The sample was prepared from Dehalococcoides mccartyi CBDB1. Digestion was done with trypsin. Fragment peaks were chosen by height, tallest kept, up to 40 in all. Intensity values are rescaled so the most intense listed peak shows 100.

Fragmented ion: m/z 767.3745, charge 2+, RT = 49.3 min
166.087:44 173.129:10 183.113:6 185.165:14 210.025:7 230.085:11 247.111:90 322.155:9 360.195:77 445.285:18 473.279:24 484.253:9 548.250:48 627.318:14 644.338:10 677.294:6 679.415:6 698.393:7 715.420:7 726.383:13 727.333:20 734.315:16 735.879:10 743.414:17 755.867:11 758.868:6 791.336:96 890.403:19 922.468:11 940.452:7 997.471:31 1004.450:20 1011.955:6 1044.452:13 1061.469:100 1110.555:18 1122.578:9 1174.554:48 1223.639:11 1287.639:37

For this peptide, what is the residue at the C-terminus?
Arginine, R.

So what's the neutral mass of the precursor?
1532.734 Da, obtained as 2 × (m/z − 1.00728).

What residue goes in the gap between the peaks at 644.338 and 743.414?
The difference is 99.076, which corresponds to valine (V), residue mass 99.068.

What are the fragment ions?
{"y2": 322.155, "y4": 548.250, "y5": 677.294, "y6": 734.315, "y7": 791.336, "y8": 890.403, "y9": 1004.450, "y10": 1061.469, "y11": 1174.554, "y12": 1287.639, "b2": 247.111, "b3": 360.195, "b4": 473.279, "b6": 644.338, "b7": 743.414, "y4-CH4SO": 484.253, "y7-CH4SO": 727.333, "y9-CH4SO": 940.452, "y10-CH4SO": 997.471, "y10-NH3": 1044.452, "y11-CH4SO": 1110.555, "y12-CH4SO": 1223.639, "b2-CH4SO": 183.113, "b6-NH3": 627.318, "b7-CH4SO": 679.415, "b7-NH3": 726.383, "a4": 445.285, "a7": 715.420, "p-NH3++": 758.868}

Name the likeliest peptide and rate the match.
* VM[Oxidation]IIGNVGGEPEM[Oxidation]R [high, 99%]

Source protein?
Single-stranded DNA-binding protein (ssb, A0A916P517), residues 7 to 20.

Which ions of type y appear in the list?
y2, y4, y5, y6, y7, y8, y9, y10, y11 and y12.

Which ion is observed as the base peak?
The peak at m/z 1061.469 is assigned to y10, which represents the last 10 residues (GNVGGEPEMR), charge 1+.